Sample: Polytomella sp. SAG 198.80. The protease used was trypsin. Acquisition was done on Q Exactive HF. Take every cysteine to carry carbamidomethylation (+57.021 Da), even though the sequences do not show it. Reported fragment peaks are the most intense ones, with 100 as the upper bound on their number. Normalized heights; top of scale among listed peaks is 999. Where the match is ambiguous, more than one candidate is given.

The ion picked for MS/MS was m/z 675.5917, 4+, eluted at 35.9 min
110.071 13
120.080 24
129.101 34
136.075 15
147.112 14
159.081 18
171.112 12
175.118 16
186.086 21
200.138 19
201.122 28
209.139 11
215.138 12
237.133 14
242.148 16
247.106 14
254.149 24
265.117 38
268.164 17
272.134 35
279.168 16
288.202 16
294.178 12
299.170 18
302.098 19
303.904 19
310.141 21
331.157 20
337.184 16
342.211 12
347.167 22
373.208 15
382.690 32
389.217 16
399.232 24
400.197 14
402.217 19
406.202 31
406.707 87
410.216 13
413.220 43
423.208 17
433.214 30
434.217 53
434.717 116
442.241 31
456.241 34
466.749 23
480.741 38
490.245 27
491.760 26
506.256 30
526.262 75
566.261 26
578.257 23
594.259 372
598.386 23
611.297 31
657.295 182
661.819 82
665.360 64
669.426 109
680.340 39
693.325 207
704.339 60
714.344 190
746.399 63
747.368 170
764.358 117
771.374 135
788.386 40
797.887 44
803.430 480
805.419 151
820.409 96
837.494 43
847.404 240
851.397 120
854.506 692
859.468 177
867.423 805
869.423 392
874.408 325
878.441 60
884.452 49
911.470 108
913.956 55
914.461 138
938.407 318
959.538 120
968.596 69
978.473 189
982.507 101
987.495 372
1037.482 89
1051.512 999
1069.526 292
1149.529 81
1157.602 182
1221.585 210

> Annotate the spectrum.
mz,ion
175.118,y1 +R
413.220,y3 +TH
704.339,y5 +QY
851.397,y6 +M(+15.99)
938.407,y7 +S
1051.512,y8 +L
526.262,y8²⁺
1221.585,y10 +GI
611.297,y10²⁺
661.819,y11²⁺ +T
237.133,b2 +HV
594.259,b6
693.325,b7 +V
347.167,b7²⁺
764.358,b8 +A
382.690,b8²⁺
433.214,b9²⁺ +T
874.408,y7-CH4SO
987.495,y8-CH4SO
1157.602,y10-CH4SO
788.386,y14-H2O²⁺
847.404,b9-H2O
480.741,b10-H2O²⁺
680.340,b14-H2O²⁺
209.139,a2
566.261,a6
299.170,QVA internal
331.157,ATTG internal
373.208,VATT internal
110.071,H immonium
136.075,Y immonium

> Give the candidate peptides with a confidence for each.
HVDAGNVATLQVATTGILSM(+15.99)QYTHR [99%]

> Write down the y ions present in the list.
y1, y3, y5, y6, y7, y8, y10 and y11.

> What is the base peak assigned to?
m/z 1051.512: y8, the last 8 residues (LSMQYTHR), charge 1+.